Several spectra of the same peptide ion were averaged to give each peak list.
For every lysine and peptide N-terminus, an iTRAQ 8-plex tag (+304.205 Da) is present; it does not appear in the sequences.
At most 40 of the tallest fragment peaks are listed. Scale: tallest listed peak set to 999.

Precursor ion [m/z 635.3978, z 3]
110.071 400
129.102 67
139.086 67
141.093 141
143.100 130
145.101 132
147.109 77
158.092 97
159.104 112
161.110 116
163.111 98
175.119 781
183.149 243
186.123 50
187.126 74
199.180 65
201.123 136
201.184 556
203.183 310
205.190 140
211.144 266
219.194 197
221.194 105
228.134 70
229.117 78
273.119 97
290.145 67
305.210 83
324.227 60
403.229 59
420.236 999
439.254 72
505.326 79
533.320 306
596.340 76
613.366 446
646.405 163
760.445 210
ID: DIINVKPLIDR [high, 99%]
Molecular formula: C72[13C]14H150N22[15N]2O23
Calculated mass: 1903.1716 Da
Cleavages seen: 8 of 10
Protein match: Oxygen-evolving enhancer protein 3-1, chloroplastic (PSBQ1, Q9XFT3)
Position in protein: 133-143
Taxon: Arabidopsis thaliana
Matched peaks: 420.24 is b1, 175.12 is y1, 613.37 is y5, 533.32 is b2, 211.14 is internal PL, 183.15 is internal PL-CO, 760.45 is b4, 646.41 is b3, 201.12 is internal ID-CO, 273.12 is y2-NH3, 158.09 is y1-NH3, 305.21 is whole tag, 505.33 is a2, 229.12 is internal ID, 596.34 is y5-NH3, 439.25 is internal PLID, 228.13 is internal IN, 290.15 is y2, 324.23 is internal PLI, 403.23 is y3

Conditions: Sample from Arabidopsis thaliana. Precursors were fragmented using HCD.